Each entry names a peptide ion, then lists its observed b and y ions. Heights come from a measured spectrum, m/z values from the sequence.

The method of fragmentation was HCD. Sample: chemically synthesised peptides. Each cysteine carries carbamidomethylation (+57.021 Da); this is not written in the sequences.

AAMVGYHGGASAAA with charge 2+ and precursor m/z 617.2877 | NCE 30
143.081 34 b2
161.092 80 y2
232.129 8 y3
274.122 38 b3
373.190 11 b4
501.727 22 b11++
537.245 11 b12++
730.334 10 b7
787.356 5 b8
804.363 7 y9
844.377 6 b9
861.385 43 y10
960.453 19 y11
1002.446 60 b11
1073.483 100 b12
1091.494 11 y12
1144.520 7 b13

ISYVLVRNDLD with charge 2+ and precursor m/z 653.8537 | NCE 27
134.045 4 y1
201.123 33 b2
247.129 9 y2
364.187 28 b3
422.730 2 y7++
463.255 31 b4
472.264 2 y8++
473.279 5 b8++
476.199 1 y4
530.793 18 b9++
553.796 7 y9++
576.339 8 b5
587.335 2 b10++
632.300 35 y5
675.408 2 b6
731.368 59 y6
831.509 7 b7
844.452 100 y7
943.521 44 y8
945.552 3 b8
1060.579 28 b9
1106.584 40 y9
1173.663 2 b10
1193.616 31 y10

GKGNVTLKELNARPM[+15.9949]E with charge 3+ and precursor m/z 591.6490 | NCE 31
148.060 34 y1
186.124 43 b2
243.145 4 b3
279.156 4 b6++
295.096 4 y2
392.149 40 y3
399.745 8 b8++
423.711 4 y7++
456.257 8 b5
464.267 72 b9++
520.809 34 b10++
548.250 23 y4
552.279 53 y9++
557.304 79 b6
577.830 11 b11++
608.821 23 y10++
613.349 6 b12++
619.287 49 y5
670.388 72 b7
691.399 19 b13++
733.330 100 y6
798.483 11 b8
813.443 6 b15++
846.414 62 y7
927.526 4 b9
975.456 68 y8
1103.551 23 y9
1216.635 4 y10

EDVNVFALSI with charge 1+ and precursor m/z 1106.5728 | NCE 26
219.134 4 y2
245.077 2 b2
344.145 9 b3
403.255 3 y4
458.188 48 b4
550.324 22 y5
557.257 87 b5
649.392 3 y6
704.325 49 b6
775.362 100 b7
888.446 88 b8
975.478 32 b9

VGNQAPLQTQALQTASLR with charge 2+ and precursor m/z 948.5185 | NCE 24
175.119 5 y1
271.140 5 b3
288.203 3 y2
375.235 10 y3
399.199 11 b4
446.272 6 y4
470.236 47 b5
547.320 11 y5
567.289 1 b6
675.378 12 y6
680.373 5 b7
713.904 27 y13++
749.423 12 y14++
788.462 9 y7
808.431 7 b8
813.452 5 y15++
859.500 10 y8
870.474 5 y16++
898.984 3 y17++
909.479 3 b9
987.558 10 y9
1037.537 3 b10
1088.606 20 y10
1108.575 2 b11
1216.664 9 y11
1221.659 4 b12
1329.749 3 y12
1349.717 3 b13
1426.801 100 y13
1450.765 1 b14
1497.838 12 y14
1521.802 2 b15

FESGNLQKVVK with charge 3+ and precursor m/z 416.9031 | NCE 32
147.113 100 y1
246.181 54 y2
277.118 32 b2
345.250 26 y3
357.747 8 y6++
364.150 1 b3
414.769 13 y7++
443.279 21 y8++
473.345 31 y4
486.795 54 y9++
535.215 5 b5
551.317 9 y10++
601.403 31 y5
714.487 27 y6
828.530 10 y7
885.552 10 y8
972.584 3 y9

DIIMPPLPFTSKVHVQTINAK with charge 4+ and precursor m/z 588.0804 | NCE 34
147.113 15 y1
218.150 3 y2
229.118 41 b2
332.193 5 y3
342.202 19 b3
455.759 5 y8++
473.243 1 b4
505.293 5 y9++
523.963 12 y14+++
546.325 3 y5
561.658 2 y15+++
594.009 5 y16+++
612.857 2 y11++
626.360 100 y17+++
663.380 6 y12++
674.383 9 y6
711.391 8 b19+++
736.915 3 y13++
773.452 8 y7
785.441 36 y14++
841.983 5 y15++
890.509 11 y16++
910.510 6 y8
939.036 11 y17++
1009.579 2 y9

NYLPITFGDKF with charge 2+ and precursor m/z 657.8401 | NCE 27
166.086 6 y1
278.114 38 b2
294.181 2 y2
391.198 26 b3
462.745 7 y8++
466.230 3 y4
519.287 3 y9++
613.298 5 y5
714.346 8 y6
827.430 2 y7
906.472 3 b8
924.483 100 y8
1037.567 13 y9

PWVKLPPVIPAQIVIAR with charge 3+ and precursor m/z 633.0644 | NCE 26
175.119 3 y1
284.139 8 b2
359.240 4 y3
383.208 3 b3
409.750 3 b7++
434.274 94 y8++
458.309 10 y4
459.284 30 b8++
490.816 13 y9++
511.303 3 b4
515.826 44 b9++
564.352 3 b10++
571.393 12 y5
599.871 2 b11++
624.387 11 b5
637.403 5 y12++
663.900 4 b12++
699.451 10 y6
770.488 14 y7
807.527 4 y15++
867.541 100 y8
917.561 25 b8
980.625 3 y9
1030.645 45 b9

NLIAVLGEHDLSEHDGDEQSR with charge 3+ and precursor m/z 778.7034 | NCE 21
228.134 50 b2
341.218 50 b3
412.255 33 b4
511.324 17 b5
855.851 83 y15++
912.393 33 y16++
961.927 33 y17++
997.446 100 y18++
1053.988 50 y19++